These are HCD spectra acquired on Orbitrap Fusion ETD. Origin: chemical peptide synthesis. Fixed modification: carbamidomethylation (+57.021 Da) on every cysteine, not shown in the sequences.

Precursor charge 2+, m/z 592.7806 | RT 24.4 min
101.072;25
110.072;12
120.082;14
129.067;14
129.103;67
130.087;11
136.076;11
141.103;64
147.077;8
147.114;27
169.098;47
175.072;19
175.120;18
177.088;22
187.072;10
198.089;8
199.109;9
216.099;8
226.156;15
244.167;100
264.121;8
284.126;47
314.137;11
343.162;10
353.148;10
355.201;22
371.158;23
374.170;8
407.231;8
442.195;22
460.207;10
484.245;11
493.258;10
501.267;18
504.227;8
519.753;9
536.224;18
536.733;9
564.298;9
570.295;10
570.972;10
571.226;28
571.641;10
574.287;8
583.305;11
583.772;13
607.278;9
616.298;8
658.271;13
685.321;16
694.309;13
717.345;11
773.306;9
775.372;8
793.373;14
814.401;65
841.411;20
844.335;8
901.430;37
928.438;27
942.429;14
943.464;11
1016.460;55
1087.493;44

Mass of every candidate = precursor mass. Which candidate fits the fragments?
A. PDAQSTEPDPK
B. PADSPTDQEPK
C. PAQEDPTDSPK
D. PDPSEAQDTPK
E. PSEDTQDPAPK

(B)
Series b and y, matched ions: 5 for A, 12 for B, 5 for C, 3 for D and 6 for E.

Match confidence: 99%
Ion assignments:
101.072  imm Q
129.103  y1-H2O
130.087  y1-NH3
141.103  a2
147.114  y1
169.098  b2
187.072  int AD
199.109  int PT
226.156  y2-H2O
244.167  y2
284.126  b3
314.137  int PTD
343.162  a4
353.148  b4-H2O
355.201  y3-H2O
371.158  b4
442.195  int PTDQ
484.245  y4-NH3
501.267  y4
583.772  precursor-H2O^2
616.298  y5
717.345  y6
814.401  y7
901.430  y8
1016.460  y9
1087.493  y10